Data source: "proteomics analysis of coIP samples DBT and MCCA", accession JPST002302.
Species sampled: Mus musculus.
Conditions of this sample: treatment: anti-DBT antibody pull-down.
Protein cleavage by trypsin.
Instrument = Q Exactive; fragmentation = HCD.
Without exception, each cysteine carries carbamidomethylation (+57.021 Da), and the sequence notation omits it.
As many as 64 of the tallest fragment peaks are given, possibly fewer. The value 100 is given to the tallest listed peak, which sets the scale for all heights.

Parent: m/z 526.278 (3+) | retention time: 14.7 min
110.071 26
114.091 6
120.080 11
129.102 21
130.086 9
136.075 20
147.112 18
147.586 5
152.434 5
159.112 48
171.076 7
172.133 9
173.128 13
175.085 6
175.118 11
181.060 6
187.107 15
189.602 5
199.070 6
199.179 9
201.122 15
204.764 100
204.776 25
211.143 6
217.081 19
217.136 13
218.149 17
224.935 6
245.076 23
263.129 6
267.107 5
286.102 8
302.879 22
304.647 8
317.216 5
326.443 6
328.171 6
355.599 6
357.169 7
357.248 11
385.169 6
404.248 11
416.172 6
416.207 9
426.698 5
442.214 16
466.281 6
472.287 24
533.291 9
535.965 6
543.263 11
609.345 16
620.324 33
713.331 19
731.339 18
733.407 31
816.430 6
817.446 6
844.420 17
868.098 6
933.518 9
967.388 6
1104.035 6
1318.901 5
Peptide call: RGNNTTSLLSQ[Deamidated]SVAK [almost certain, 99%]
Modified residues: deamidation on Q11
Formula: C64H113N21O25
Intensity explained: 39%
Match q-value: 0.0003
From protein: Cytochrome b-c1 complex subunit 2, mitochondrial (Uqcrc2, Q9DB77)
Protein's organism: Mus musculus
Precursor neutral mass: 1575.812 Da
Residues the ladder does not order: R1-N3
Annotation: 159.112 (y3²⁺), 620.324 (y6), 733.407 (y7), 129.102 (y1-H2O), 713.331 (b7-H2O), 147.112 (y1), 731.339 (b7), 844.420 (b8), 218.149 (y2), 442.214 (b4), 201.122 (y2-NH3), 404.248 (y4), 543.263 (b5), 933.518 (y9), 130.086 (y1-NH3), 533.291 (y5), 357.169 (b7-H2O²⁺), 816.430 (a8), 263.129 (b5-H2O²⁺), 328.171 (b3), 317.216 (y3)